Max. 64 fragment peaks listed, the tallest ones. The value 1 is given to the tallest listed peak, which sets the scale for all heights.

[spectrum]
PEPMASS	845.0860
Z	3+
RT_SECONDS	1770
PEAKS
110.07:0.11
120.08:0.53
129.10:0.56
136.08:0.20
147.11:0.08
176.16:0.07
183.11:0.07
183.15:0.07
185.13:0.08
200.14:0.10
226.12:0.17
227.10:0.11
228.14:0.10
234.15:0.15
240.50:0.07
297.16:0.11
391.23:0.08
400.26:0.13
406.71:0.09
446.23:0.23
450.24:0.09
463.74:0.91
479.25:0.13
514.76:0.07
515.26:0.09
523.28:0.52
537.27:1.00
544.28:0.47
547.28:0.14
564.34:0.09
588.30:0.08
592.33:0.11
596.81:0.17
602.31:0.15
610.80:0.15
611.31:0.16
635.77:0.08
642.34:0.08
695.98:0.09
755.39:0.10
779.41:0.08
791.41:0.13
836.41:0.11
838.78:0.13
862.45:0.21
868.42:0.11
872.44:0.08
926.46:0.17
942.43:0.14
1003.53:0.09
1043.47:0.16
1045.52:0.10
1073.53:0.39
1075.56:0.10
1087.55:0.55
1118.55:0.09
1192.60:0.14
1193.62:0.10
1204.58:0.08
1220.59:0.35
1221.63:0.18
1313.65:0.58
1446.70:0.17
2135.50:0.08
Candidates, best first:
1. RANHLYGNFFPEPQAMLTPDSK | very strong, 99%
Formula: C114H169N31O33S; Explained intensity: 68%; Backbone bonds with an ion: 14 of 21; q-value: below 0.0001; Protein: Tryptophan--tRNA ligase (trpS, A0A4P6HIJ7); Residues: 172-193; Neutral mass: 2532.236 Da
Fragment assignments: 147.11 (y1) | 234.15 (y2) | 446.23 (y4) | 547.28 (y5) | 791.41 (y7) | 862.45 (y8) | 1087.55 (y10) | 544.28 (y10^2) | 1313.65 (y12) | 479.25 (b4) | 592.33 (b5) | 755.39 (b6) | 406.71 (b7^2) | 926.46 (b8) | 463.74 (b8^2) | 1073.53 (b9) | 537.27 (b9^2) | 1220.59 (b10) | 610.80 (b10^2) | 1446.70 (b12) | 836.41 (b14^2) | 129.10 (y1-H2O) | 642.34 (y6-H2O) | 564.34 (a5) | 226.12 (int(PQ)) | 227.10 (int(PE)) | 110.07 (H immonium) | 120.08 (F immonium) | 136.08 (Y immonium) | 611.31 (b10^2 M+1)

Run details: Digested with trypsin. Mass spectrometer Orbitrap Exploris 480, fragmentation HCD.